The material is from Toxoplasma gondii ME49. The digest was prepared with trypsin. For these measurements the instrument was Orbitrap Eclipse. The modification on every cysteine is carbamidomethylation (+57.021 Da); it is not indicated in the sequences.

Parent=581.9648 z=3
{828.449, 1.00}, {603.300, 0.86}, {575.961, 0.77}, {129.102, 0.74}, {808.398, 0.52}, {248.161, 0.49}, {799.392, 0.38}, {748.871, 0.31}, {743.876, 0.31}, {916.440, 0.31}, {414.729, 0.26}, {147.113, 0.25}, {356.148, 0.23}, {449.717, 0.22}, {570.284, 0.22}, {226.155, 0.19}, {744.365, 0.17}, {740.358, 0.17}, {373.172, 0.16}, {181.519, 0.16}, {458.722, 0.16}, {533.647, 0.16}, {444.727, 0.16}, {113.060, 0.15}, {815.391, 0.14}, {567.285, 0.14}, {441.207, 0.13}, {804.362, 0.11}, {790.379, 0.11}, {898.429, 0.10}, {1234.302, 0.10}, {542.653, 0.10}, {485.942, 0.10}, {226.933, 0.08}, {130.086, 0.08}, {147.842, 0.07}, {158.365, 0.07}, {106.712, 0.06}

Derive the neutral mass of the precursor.
Multiplying (m/z − 1.00728) by 3 gives a neutral mass of 1742.873 Da.

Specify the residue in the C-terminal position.
Lysine (K).

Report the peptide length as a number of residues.
Length: 15 residues.

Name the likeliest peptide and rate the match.
KEDKENATPKPEETK
How sure: confident

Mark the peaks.
- y1-H2O, 129.102
- y1-NH3, 130.086
- y1, 147.113
- internal PK, 226.155
- y2, 248.161
- b3-NH3, 356.148
- b3, 373.172
- y7^2, 414.729
- b8-H2O^2, 449.717
- b8^2, 458.722
- precursor-H2O^3, 575.961
- y5, 603.300
- b13-NH3^2, 740.358
- y13^2, 743.876
- b13^2, 748.871
- b14-H2O^2, 790.379
- b14^2, 799.392
- y14^2, 808.398
- b7, 815.391
- y7, 828.449
- b8-H2O, 898.429
- b8, 916.440

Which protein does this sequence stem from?
Uncharacterized protein (TGME49_244460, S8GPR1), residues 451 to 465.

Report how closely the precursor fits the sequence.
Since the calculated m/z is 581.9635, the error works out to +2.2 ppm.

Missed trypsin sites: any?
Count: 2. Location: after K1 and K4.